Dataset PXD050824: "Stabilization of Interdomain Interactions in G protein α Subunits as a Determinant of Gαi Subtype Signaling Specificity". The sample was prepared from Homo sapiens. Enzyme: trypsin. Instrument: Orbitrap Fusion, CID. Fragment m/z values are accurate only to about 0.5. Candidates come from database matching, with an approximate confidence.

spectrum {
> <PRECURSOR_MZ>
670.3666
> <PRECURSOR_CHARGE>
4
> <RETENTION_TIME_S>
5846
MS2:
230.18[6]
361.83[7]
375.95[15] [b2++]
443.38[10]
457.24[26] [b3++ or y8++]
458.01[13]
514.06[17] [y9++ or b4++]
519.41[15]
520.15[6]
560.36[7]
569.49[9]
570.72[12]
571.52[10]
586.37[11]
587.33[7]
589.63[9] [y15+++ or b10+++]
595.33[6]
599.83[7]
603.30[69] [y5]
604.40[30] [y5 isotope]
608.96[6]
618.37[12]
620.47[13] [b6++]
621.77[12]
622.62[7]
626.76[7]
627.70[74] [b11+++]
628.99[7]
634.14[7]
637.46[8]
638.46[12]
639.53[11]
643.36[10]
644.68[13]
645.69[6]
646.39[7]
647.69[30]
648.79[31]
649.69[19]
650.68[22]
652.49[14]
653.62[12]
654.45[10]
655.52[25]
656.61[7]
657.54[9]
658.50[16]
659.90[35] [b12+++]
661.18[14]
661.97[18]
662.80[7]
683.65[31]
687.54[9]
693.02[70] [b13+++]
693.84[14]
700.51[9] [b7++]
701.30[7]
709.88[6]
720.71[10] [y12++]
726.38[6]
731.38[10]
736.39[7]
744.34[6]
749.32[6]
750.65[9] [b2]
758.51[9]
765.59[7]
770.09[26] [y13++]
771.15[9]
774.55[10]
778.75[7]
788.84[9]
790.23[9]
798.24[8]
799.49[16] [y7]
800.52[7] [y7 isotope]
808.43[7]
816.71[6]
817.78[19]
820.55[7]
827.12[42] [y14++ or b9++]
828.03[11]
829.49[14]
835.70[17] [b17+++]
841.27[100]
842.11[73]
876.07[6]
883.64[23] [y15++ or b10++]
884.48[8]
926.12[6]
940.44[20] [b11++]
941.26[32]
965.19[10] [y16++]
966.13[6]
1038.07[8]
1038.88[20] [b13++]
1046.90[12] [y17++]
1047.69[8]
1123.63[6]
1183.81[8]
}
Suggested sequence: [TMT6plex]-K[TMT6plex]YYINVC[Carbamidomethyl]RPLNPVPGC[Carbamidomethyl]NR
ID confidence: confident
Formula: C113[13C]8H194N32[15N]2O30S2
Mass error: +0.8 ppm
Cleavages seen: 9 of 17
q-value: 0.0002
Organism: Homo sapiens